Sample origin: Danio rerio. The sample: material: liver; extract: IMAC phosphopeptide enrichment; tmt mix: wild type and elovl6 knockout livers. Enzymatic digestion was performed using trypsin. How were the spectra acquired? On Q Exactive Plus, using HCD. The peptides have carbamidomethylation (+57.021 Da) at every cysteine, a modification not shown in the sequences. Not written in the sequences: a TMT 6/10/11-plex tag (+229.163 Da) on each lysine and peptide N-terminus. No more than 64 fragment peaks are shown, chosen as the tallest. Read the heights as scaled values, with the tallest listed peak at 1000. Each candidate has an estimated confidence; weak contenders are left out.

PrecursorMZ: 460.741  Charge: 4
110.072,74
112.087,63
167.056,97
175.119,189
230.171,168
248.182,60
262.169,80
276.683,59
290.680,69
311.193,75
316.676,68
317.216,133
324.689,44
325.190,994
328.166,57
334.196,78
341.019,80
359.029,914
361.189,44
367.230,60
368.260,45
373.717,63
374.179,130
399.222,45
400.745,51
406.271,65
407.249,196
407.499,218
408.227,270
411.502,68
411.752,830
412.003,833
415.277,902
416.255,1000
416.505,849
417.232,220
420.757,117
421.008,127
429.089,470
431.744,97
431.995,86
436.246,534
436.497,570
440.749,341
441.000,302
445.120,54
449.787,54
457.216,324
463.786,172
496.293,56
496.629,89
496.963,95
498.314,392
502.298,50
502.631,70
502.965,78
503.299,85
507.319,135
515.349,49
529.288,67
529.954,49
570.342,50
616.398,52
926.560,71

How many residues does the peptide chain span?
The peptide has 11 residues.

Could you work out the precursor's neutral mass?
By the relation M = (m/z − 1.00728) × 4, M is 1838.935 Da.

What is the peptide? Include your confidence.
HRGS[Phospho]PS[Phospho]PVTKR
Est. probability: 0.99

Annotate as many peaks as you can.
325.190 b4-H3PO4++ | 415.277 y5++ | 436.497 precursor-H3PO4++++ iso1 | 436.246 precursor-H3PO4++++ | 498.314 y7-H3PO4++ | 457.216 b6-H3PO4++ | 175.119 y1 | 230.171 cleaved tag | 317.216 y3++ | 374.179 b4++ | 262.169 b2++ | 110.072 imm H | 290.680 b3++ | 406.271 y5-H2O++ | 373.717 b5-H3PO4++ | 112.087 imm R-NH3 | 367.230 b1 | 449.787 y6-H3PO4++ | 616.398 y3-NH3 | 515.349 y2-NH3